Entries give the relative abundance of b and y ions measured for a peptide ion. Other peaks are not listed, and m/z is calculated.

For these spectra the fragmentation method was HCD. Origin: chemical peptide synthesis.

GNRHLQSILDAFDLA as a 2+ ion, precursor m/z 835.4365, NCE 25
203.139 4 y2
453.749 3 b8++
465.234 3 y4
510.291 4 b9++
536.271 1 y5
567.804 18 b10++
578.316 5 b5
603.323 27 b11++
676.857 15 b12++
706.374 8 b6
734.371 100 b13++
764.383 3 y7
790.913 43 b14++
793.406 3 b7
906.490 9 b8
1019.574 8 b9
1134.601 8 b10
1205.641 7 y11
1352.707 3 b12
1467.734 3 b13

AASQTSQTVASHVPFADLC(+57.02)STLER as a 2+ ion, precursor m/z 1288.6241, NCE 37
175.119 23 y1
230.114 4 b3
358.172 4 b4
459.220 7 b5
878.440 45 y7
993.467 5 y8
1064.504 5 y9
1169.555 7 b12
1211.573 4 y10
1268.623 6 b13
1308.625 100 y11
1407.694 15 y12
1544.753 11 y13
1631.785 12 y14
1702.822 11 y15
1801.890 4 y16

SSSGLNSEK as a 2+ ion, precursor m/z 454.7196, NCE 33
147.113 51 y1
175.071 46 b2
276.155 10 y2
363.187 31 y3
367.688 3 y7++
477.230 45 y4
590.314 22 y5
647.336 67 y6
734.368 100 y7
821.400 13 y8

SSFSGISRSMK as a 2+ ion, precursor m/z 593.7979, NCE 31
147.113 14 y1
175.071 18 b2
278.153 3 y2
322.140 7 b3
365.185 4 y3
389.716 5 y7++
409.172 5 b4
433.232 25 y8++
506.766 61 y9++
521.286 5 y4
550.282 25 y10++
579.277 1 b6
608.318 39 y5
778.424 63 y7
822.410 3 b8
865.456 100 y8
909.442 7 b9
1012.524 32 y9
1040.483 13 b10

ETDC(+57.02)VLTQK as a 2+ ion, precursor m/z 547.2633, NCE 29
147.113 22 y1
231.098 10 b2
275.171 21 y2
374.705 9 y6++
376.219 94 y3
432.218 5 y7++
482.742 4 y8++
489.303 100 y4
506.155 2 b4
588.372 51 y5
605.224 3 b5
718.308 2 b6
748.402 34 y6
863.429 57 y7
964.477 7 y8

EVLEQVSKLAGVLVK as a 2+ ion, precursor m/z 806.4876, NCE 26
147.113 34 y1
229.118 29 b2
246.181 32 y2
342.202 15 b3
359.265 37 y3
458.334 4 y4
471.245 14 b4
515.355 22 y5
549.314 3 b10++
571.369 59 y11++
577.824 19 b11++
586.392 23 y6
599.304 27 b5
627.359 34 b12++
635.890 34 y12++
683.901 19 b13++
692.432 100 y13++
698.372 29 b6
699.476 22 y7
733.435 5 b14++
741.966 15 y14++
785.404 7 b7
827.571 15 y8
913.499 5 b8
914.603 77 y9
1013.672 44 y10
1026.583 15 b9
1097.620 15 b10
1141.730 34 y11
1154.642 44 b11
1253.710 26 b12
1270.773 19 y12
1366.794 15 b13
1465.862 11 b14

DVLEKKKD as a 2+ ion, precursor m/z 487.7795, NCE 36
134.045 8 y1
215.103 100 b2
259.668 2 y4++
262.140 50 y2
324.190 3 y5++
328.187 15 b3
380.732 80 y6++
390.235 64 y3
421.261 20 b7++
430.266 29 y7++
457.229 3 b4
518.330 59 y4
647.372 55 y5
713.419 3 b6
760.456 75 y6
859.525 1 y7

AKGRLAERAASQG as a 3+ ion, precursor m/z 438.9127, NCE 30
200.139 7 b2
441.767 5 b8++
477.286 7 b9++
512.804 34 b10++
556.320 100 b11++
558.299 76 y11++
620.349 24 b12++
622.347 17 y12++

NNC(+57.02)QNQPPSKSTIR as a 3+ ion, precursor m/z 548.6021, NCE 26
175.119 3 y1
229.093 20 b2
389.124 13 b3
394.735 9 y7++
443.261 91 y8++
476.283 5 y4
507.291 9 y9++
517.182 1 b4
564.312 46 y10++
628.341 59 y11++
631.225 2 b5
708.357 100 y12++
759.284 5 b6
765.378 7 y13++
788.462 8 y7
885.515 26 y8
1127.617 1 y10

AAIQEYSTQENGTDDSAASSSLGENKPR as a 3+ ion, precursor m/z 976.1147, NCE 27
143.081 5 b2
175.119 2 y1
256.166 20 b3
272.172 15 y2
384.224 14 b4
400.267 3 y3
450.749 2 y8++
494.265 3 y9++
513.267 28 b5
514.310 5 y4
537.781 5 y10++
573.299 4 y11++
608.818 2 y12++
652.334 5 y13++
676.330 17 b6
700.374 16 y6
709.847 4 y14++
763.362 5 b7
767.361 3 y15++
813.458 4 y7
817.884 3 y16++
846.395 22 y17++
864.410 3 b8
900.490 7 y8
903.417 32 y18++
967.938 45 y19++
987.522 6 y9
992.468 2 b9
1031.967 27 y20++
1074.554 17 y10
1082.491 44 y21++
1121.511 3 b10
1126.007 100 y22++
1145.591 11 y11
1207.539 83 y23++
1216.628 4 y12
1235.554 1 b11
1272.060 65 y24++
1303.660 9 y13
1328.086 18 b26++
1336.089 23 y25++
1392.631 4 y26++
1393.623 2 b13
1418.687 5 y14
1533.714 2 y15

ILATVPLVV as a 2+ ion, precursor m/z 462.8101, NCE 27
118.086 100 y1
217.155 89 y2
227.175 21 b2
399.260 12 b4
427.292 42 y4
498.329 78 b5
595.381 37 b6
708.465 57 b7

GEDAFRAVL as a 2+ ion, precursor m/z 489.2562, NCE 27
132.102 25 y1
187.071 51 b2
231.170 4 y2
302.098 27 b3
338.656 2 b6++
373.135 5 b4
374.175 6 b7++
423.709 3 b8++
458.309 12 y4
605.377 42 y5
676.305 7 b6
676.414 33 y6
747.342 26 b7
791.441 100 y7
846.410 28 b8

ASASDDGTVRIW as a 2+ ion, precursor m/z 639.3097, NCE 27
159.076 43 b2
205.097 29 y1
230.114 7 b3
317.146 16 b4
318.181 17 y2
432.173 9 b5
474.282 37 y3
480.723 11 b10++
524.757 8 y9++
537.265 3 b11++
547.199 9 b6
560.275 12 y10++
573.351 31 y4
603.791 7 y11++
674.398 20 y5
705.269 3 b8
731.420 72 y6
804.337 2 b9
846.447 70 y7
960.438 22 b10
961.474 88 y8
1048.506 100 y9
1073.522 19 b11
1119.543 42 y10
1206.575 4 y11